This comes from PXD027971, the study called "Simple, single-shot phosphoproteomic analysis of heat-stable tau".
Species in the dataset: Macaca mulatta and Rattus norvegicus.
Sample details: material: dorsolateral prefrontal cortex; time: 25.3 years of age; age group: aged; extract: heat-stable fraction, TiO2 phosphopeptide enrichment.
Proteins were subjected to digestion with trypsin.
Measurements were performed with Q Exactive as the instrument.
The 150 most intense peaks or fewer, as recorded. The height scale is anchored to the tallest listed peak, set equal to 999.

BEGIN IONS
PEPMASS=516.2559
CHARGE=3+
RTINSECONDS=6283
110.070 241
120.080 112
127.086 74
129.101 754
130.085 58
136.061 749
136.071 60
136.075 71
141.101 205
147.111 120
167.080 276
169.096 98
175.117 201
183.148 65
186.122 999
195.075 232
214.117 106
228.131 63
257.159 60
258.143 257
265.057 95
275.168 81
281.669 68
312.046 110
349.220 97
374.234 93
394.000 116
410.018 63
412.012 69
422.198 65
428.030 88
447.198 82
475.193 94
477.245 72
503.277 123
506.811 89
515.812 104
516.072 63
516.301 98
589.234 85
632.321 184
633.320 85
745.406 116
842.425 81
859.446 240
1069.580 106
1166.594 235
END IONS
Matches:
1. NVPS[Phospho]PLNLEEVQK (confidence 0.99)
Monoisotopic mass: 1545.7440 Da | Share of listed intensity explained: 49% | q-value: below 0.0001 | Measured neutral mass: 1545.746 Da
Assigned peaks: y1 147.11 | y2 275.17 | y3 374.23 | y4 503.28 | y5 632.32 | y6 745.41 | y7 859.45 | y9 1069.58 | b2 214.12 | y1-H2O 129.10 | y1-NH3 130.09 | y2-H2O 257.16 | y2-NH3 258.14 | y7-NH3 842.43 | b5-H3PO4 477.25 | a2 186.12 | internal-PS[Phospho]PL 475.19 | internal-PS[Phospho]PLN 589.23 | y5+i 633.32